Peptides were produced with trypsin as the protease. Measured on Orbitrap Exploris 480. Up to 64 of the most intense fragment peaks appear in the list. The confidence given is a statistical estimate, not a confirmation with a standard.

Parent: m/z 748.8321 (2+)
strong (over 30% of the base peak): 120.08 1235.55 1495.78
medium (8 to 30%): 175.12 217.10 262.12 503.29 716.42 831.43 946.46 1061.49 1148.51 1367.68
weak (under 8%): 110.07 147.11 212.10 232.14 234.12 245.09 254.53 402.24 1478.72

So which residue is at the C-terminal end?
Arginine, R.

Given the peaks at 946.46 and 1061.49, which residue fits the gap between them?
The gap comes to 115.03. The residue that fits is aspartate (D), residue mass 115.03.

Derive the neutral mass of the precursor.
It is 1495.650 Da, since (m/z − 1.00728) × 2 gives that value.

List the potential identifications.
FNSSDDDNVTQVR
Confidence: 0.99

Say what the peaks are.
imm F: 120.08
y1: 175.12
a2: 234.12
b2-NH3: 245.09
b2: 262.12
y3: 402.24
y4: 503.29
y6: 716.42
y7: 831.43
y8: 946.46
y9: 1061.49
y10: 1148.51
y11: 1235.55

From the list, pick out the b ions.
b2.

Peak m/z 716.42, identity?
For m/z 716.42, the assignment is y6: the last 6 residues (NVTQVR), charge 1+.

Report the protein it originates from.
Catalase (EOD39_18479, A0A444V0T9, Acipenser ruthenus), residues 84 to 96; it is shared, with other genes numbering 1.